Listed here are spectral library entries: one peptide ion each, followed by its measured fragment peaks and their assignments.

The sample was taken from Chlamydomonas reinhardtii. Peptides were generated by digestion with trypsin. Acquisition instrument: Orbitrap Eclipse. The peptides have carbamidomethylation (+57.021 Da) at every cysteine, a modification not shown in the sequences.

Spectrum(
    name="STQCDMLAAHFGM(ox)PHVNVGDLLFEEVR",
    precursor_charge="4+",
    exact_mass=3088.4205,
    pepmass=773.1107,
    MZ=[160.436, 161.092, 163.134, 167.774, 170.317, 171.076, 171.148, 181.507, 181.512, 189.087, 195.187, 199.597, 218.406, 222.279, 223.090, 230.113, 234.552, 246.560, 274.188, 279.466, 291.864, 299.134, 339.141, 389.869, 400.536, 403.229, 476.977, 532.272, 549.184, 679.340, 681.449, 721.841, 726.093, 726.343, 726.845, 729.031, 741.425, 742.353, 746.608, 746.855, 751.605, 752.106, 764.603, 768.861, 769.112, 769.360, 790.070, 790.588, 792.426, 812.427, 814.432, 871.758, 903.770, 905.507, 925.102, 925.435, 941.444, 947.120, 961.785, 967.788, 987.987, 1048.546, 1056.520, 1077.559, 1092.037, 1119.897, 1128.060, 1290.667, 1412.024, 1621.471],
    abundance=[4.5, 22.8, 5.4, 5.3, 4.9, 14.5, 5.9, 11.4, 100.0, 26.1, 5.7, 5.3, 5.5, 6.7, 5.6, 6.5, 5.7, 6.3, 6.2, 7.2, 6.6, 6.8, 6.3, 6.4, 6.9, 7.5, 6.5, 11.9, 7.1, 24.4, 6.3, 15.5, 22.3, 19.8, 24.7, 6.6, 7.0, 8.8, 7.4, 7.2, 10.9, 11.9, 9.7, 24.5, 44.2, 29.4, 11.2, 6.7, 11.4, 10.4, 7.4, 22.1, 16.3, 8.8, 16.6, 67.5, 7.7, 8.4, 14.1, 35.6, 10.0, 6.4, 8.5, 11.9, 15.2, 8.2, 11.6, 11.0, 7.0, 7.0],
    ann=["", "a2", "", "", "", "b2-H2O", "", "", "", "b2", "", "", "", "", "", "", "", "", "y2", "", "", "b3-H2O", "", "", "", "y3", "", "y4", "", "y5", "", "", "y25++++", "y25++++ iso1", "", "", "", "", "", "", "", "", "", "prec-NH3++++", "prec-NH3++++ iso1", "prec-NH3++++ iso2", "", "", "y6", "y14++", "", "y23+++", "", "y7", "y24+++", "", "", "", "", "y25+++", "y17++", "", "y18++", "y9", "y19++", "", "", "y11", "", ""]
)
Confidence: 99%

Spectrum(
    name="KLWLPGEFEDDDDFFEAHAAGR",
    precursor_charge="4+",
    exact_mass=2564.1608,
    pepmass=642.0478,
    MZ=[159.091, 171.703, 172.513, 174.727, 181.514, 181.519, 190.457, 199.168, 200.817, 211.313, 223.069, 231.061, 249.123, 256.070, 269.134, 277.118, 284.124, 285.348, 303.120, 303.177, 320.924, 355.270, 374.214, 383.050, 406.255, 428.265, 429.715, 431.311, 490.080, 503.249, 505.388, 511.273, 513.355, 522.636, 541.350, 552.702, 560.763, 560.827, 575.200, 575.827, 581.241, 582.311, 587.640, 592.273, 618.276, 627.934, 669.943, 675.613, 675.790, 695.423, 711.352, 733.303, 734.456, 750.341, 782.391, 788.820, 796.472, 797.824, 824.466, 849.410, 858.421, 871.357, 891.559, 943.429, 961.437, 971.538, 1047.315, 1050.064, 1173.873, 1178.478, 1532.666, 1552.347, 1696.450, 1926.714],
    abundance=[8.2, 10.0, 8.8, 9.3, 48.9, 78.2, 9.9, 9.9, 11.1, 9.5, 11.9, 18.2, 14.3, 10.0, 10.9, 30.9, 17.6, 11.7, 11.1, 22.8, 12.9, 10.6, 35.0, 10.6, 12.1, 14.9, 32.0, 12.2, 12.2, 19.3, 12.6, 28.5, 17.9, 12.8, 90.5, 12.1, 34.5, 11.7, 10.9, 19.7, 36.6, 35.0, 13.0, 11.6, 27.9, 11.7, 24.6, 32.7, 28.9, 14.1, 21.5, 100.0, 14.5, 18.5, 17.3, 24.7, 14.9, 55.1, 66.6, 18.8, 23.3, 19.8, 15.7, 13.4, 15.2, 22.1, 12.5, 11.6, 13.8, 13.9, 13.2, 12.7, 12.5, 13.8],
    ann=["Imm-W", "", "", "", "", "", "", "", "", "", "", "internal DD", "internal EF-CO", "", "", "internal EF", "internal PGE", "", "", "y3", "", "", "y4", "", "", "b3", "y8++", "", "", "y9++", "", "y5", "a4", "", "b4", "", "y10++", "", "", "", "y15+++", "y6", "", "", "y11++", "", "", "y18+++", "y12++", "b6", "y7", "y13++", "", "", "", "y14-H2O++", "a7", "y14++", "b7", "", "y8", "y15++", "", "", "", "b8", "", "", "", "", "", "", "", ""]
)
Confidence: 99%